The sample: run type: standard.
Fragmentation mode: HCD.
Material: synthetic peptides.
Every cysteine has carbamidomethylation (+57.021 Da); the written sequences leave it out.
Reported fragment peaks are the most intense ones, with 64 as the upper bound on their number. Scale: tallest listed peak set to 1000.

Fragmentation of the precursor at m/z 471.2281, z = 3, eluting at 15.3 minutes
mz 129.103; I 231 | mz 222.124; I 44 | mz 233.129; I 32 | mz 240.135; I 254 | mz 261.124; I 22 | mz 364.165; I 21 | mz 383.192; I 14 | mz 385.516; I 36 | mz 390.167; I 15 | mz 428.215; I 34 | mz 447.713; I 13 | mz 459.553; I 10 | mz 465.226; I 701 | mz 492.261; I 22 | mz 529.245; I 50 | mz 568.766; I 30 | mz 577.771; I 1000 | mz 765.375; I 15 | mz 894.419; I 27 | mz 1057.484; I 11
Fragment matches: 364.165 y3 +CGK | 492.261 y4 +K | 765.375 y6 +CI | 383.192 y6²⁺ | 894.419 y7 +E | 447.713 y7²⁺ | 1057.484 y8 +Y | 529.245 y8²⁺ | 577.771 y9²⁺ +P | 385.516 y9³⁺ | 428.215 y10³⁺ +K | 129.103 y1-H2O | 568.766 y9-H2O²⁺ | 240.135 b2-H2O | 465.226 p-H2O³⁺ | 233.129 int PY-CO | 261.124 int PY | 390.167 int PYE
Candidate peptides:
1. EKPYECIKCGK - 99%
Cleavages seen: 7 of 10 | Precursor neutral mass: 1410.662 Da